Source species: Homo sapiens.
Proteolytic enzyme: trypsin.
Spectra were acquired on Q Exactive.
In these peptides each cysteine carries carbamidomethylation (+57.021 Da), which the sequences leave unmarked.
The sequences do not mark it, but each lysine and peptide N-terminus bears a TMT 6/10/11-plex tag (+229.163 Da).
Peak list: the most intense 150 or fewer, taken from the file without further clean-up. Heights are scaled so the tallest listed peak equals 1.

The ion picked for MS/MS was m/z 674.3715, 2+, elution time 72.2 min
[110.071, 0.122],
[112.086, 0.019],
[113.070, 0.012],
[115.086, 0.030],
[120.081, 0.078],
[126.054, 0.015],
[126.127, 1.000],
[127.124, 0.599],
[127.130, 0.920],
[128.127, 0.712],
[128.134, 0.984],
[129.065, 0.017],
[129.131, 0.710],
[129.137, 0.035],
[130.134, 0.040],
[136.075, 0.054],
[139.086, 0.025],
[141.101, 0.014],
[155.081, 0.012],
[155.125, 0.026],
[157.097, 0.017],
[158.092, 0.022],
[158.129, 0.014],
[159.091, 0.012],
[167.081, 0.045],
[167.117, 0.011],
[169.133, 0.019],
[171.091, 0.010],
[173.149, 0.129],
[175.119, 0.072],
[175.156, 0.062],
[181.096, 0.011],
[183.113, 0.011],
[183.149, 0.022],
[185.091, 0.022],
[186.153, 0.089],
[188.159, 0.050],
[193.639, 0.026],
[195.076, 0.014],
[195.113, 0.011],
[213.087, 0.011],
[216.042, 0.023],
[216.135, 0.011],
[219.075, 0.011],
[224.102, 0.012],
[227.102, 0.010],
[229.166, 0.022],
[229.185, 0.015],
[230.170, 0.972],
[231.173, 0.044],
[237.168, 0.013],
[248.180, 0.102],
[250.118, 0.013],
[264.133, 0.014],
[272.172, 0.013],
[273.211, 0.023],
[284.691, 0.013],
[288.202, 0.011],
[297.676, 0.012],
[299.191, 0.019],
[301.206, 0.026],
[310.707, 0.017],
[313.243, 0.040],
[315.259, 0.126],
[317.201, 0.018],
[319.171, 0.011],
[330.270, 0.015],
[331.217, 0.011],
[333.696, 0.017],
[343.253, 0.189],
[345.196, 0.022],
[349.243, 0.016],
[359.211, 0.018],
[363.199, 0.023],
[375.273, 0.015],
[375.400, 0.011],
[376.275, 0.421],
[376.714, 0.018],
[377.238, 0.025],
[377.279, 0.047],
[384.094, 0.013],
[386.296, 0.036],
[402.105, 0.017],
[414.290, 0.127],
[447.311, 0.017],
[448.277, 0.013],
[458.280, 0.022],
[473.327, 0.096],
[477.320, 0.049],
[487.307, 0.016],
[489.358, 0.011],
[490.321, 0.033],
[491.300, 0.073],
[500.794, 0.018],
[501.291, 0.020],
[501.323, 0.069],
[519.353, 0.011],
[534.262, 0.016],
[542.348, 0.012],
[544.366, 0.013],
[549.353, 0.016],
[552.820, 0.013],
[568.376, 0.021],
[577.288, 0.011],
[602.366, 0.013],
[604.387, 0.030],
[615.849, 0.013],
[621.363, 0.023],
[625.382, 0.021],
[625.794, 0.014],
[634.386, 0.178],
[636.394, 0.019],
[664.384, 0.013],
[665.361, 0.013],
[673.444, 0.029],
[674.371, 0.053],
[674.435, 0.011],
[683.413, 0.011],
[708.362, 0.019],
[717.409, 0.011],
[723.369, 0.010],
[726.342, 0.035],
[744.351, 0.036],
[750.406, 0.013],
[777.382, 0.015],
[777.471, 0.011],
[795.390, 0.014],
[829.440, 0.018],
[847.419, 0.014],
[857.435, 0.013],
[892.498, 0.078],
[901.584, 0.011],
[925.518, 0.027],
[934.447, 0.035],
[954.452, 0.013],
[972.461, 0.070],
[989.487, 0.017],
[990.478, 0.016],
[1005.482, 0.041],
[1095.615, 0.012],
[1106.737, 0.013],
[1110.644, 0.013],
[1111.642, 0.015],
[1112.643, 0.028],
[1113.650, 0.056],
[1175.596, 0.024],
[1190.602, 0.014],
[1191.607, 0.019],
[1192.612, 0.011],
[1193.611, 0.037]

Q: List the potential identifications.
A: LASY(ph)LDK - 99%

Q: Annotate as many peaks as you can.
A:
  126.127 tag reporter
  127.124 tag reporter
  127.130 tag reporter
  128.127 tag reporter
  128.134 tag reporter
  129.131 tag reporter
  129.137 tag reporter
  130.134 tag reporter
  136.075 immonium Y
  216.042 immonium Y(ph)
  230.170 whole tag
  231.173 whole tag M+1
  315.259 a1+
  343.253 b1+
  376.275 y1+
  377.279 y1+ M+1
  384.094 internal ASY(ph)-H2O
  386.296 a2+
  402.105 internal ASY(ph)
  414.290 b2+
  473.327 a3+
  491.300 y2+
  501.323 b3+
  604.387 y3+
  625.382 p-H3PO4++
  665.361 p-H2O++
  674.371 p++
  726.342 b4-H2O+
  744.351 b4+
  829.440 a5+
  847.419 y4+
  857.435 b5+
  934.447 y5+
  954.452 b6-H2O+
  972.461 b6+
  1005.482 y6+